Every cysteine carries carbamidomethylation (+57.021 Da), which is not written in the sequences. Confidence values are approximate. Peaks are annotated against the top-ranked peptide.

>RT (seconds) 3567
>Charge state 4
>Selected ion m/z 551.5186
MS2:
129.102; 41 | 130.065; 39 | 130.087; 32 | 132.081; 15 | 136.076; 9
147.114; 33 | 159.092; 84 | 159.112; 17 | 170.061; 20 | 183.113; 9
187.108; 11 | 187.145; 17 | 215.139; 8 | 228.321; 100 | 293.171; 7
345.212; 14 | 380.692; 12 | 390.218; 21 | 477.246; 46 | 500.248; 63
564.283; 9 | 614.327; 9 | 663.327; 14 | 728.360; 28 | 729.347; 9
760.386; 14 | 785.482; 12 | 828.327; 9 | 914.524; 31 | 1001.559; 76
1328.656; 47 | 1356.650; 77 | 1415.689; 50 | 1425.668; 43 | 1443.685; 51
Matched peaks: 159.09 = immonium W | 1356.65 = b11+ | 500.25 = b4+ | 1443.69 = b12+ | 1415.69 = a12+ | 1328.66 = a11+ | 477.25 = y4+ | 1425.67 = b12-H2O+ | 129.10 = y1-H2O+ | 147.11 = y1+ | 130.09 = y1-NH3+ | 728.36 = b6+ | 390.22 = y3+ | 663.33 = y5+ | 760.39 = y6+ | 380.69 = y6++ | 729.35 = y12-H2O++
Matches:
* VREDLDQNRTESPWSGWK (confidence 0.90)
Precursor error: -0.0 ppm; Explained intensity: 62%; Cleavages seen: 8 of 17; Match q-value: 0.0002; Protein match: PilC1 (pilC1, B6SE66); Measured neutral mass: 2202.045 Da; Stretches of unproven order: V1-D4, L5-D6, Q7-E11, G16-W17

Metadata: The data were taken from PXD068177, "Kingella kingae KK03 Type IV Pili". The analysed material came from Kingella kingae PYKK081. Sample conditions: strain: KK03; genotype: wild type; material: purified type IV pili; medium: chocolate agar. The proteins had been digested by trypsin. Spectra were acquired on Orbitrap Exploris 480.